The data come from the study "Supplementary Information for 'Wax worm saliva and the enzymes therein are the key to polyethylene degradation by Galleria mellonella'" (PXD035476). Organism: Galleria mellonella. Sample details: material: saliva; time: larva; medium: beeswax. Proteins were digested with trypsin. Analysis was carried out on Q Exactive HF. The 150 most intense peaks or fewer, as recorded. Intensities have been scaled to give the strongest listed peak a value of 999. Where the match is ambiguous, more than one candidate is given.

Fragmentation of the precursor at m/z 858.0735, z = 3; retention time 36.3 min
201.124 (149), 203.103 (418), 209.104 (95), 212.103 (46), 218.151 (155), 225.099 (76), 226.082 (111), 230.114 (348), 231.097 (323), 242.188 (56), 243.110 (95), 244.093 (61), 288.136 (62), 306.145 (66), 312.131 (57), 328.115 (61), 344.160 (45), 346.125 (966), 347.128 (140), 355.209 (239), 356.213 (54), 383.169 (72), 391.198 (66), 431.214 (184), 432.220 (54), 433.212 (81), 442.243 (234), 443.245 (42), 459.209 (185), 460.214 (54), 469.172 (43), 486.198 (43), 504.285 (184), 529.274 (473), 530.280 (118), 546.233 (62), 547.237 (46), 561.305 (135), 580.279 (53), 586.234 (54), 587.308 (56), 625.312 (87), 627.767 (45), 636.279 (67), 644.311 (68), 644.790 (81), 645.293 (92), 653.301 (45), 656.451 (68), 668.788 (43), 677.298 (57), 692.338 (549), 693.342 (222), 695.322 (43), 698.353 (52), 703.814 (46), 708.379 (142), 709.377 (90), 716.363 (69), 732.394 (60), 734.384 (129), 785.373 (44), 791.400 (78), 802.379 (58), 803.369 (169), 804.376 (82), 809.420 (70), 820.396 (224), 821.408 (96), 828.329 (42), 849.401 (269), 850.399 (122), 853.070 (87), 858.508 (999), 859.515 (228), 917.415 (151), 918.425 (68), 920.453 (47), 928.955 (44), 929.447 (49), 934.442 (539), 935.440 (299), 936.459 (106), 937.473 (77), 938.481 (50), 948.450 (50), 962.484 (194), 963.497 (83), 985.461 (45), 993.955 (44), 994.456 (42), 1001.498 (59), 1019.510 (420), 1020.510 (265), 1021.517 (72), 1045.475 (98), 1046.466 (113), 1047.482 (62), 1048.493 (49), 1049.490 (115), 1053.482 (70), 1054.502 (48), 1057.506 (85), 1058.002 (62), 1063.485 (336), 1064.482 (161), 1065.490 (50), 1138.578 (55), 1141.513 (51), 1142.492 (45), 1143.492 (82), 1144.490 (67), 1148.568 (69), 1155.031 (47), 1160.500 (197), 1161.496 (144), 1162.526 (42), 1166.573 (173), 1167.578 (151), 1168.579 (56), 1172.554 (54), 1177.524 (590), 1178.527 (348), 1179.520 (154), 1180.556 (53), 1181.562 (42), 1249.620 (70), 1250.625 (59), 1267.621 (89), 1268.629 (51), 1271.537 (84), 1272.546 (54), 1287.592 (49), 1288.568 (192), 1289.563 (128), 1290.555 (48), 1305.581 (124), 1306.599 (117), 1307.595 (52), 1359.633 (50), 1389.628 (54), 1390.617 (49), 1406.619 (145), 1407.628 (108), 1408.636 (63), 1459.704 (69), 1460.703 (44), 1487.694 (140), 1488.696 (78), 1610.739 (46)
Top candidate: TEDIKFDIGFTQNENQYSSHAK, very high
Modifications: none; Calculated monoisotopic mass: 2571.1878 Da; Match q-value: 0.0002; Protein: Apolipophorin isoform X1 (LOC113521068, A0A6J1X726); Protein positions: 1375-1396; Neutral mass: 2571.199 Da; Order taken from the database: T1-E2, A21-K22
Identified fragments:
mz,ion
201.124,y2-NH3
203.103,a2
209.104,HA internal
212.103,TQ-H2O internal
218.151,y2
225.099,SH internal
226.082,NE-H2O internal
230.114,TQ internal
231.097,b2
242.188,IK internal
243.110,QN internal
244.093,NE internal
288.136,GFT-H2O internal
306.145,GFT internal
312.131,SSH internal
328.115,b3-H2O
344.160,TQN internal
346.125,b3
347.128,b3 M+1
355.209,y3
356.213,y3 M+1
383.169,SSHA internal
391.198,KFD internal
431.214,a4
432.220,a4 M+1
433.212,FDIG internal
442.243,y4
443.245,y4 M+1
459.209,b4
460.214,b4 M+1
486.198,QNEN internal
504.285,DIKF internal
529.274,y5
530.280,y5 M+1
587.308,b5
625.312,b11-H2O++
644.790,y11-NH3++
645.293,y11-NH3++ M+1
653.301,y11++
692.338,y6
693.342,y6 M+1
698.353,b12++
703.814,y12++
716.363,b6-H2O
734.384,b6
802.379,y7-H2O
803.369,y7-NH3
804.376,y7-NH3 M+1
820.396,y7
821.408,a7
849.401,b7
850.399,b7 M+1
917.415,y8-NH3
918.425,y8-NH3 M+1
934.442,y8
935.440,y8 M+1
962.484,b8
1001.498,b9-H2O
1019.510,b9
1020.510,b9 M+1
1021.517,b9 M+2
1045.475,y9-H2O
1046.466,y9-NH3
1057.506,y18++
1058.002,y18++ M+1
1063.485,y9
1064.482,y9 M+1
1065.490,y9 M+2
1138.578,a10
1148.568,b10-H2O
1160.500,y10-NH3
1161.496,y10-NH3 M+1
1166.573,b10
1167.578,b10 M+1
1168.579,b10 M+2
1177.524,y10
1178.527,y10 M+1
1179.520,y10 M+2
1249.620,b11-H2O
1250.625,b11-H2O M+1
1267.621,b11
1268.629,b11 M+1
1287.592,y11-H2O
1288.568,y11-NH3
1289.563,y11-NH3 M+1
1305.581,y11
1406.619,y12
1407.628,y12 M+1
1408.636,y12 M+2
1610.739,y14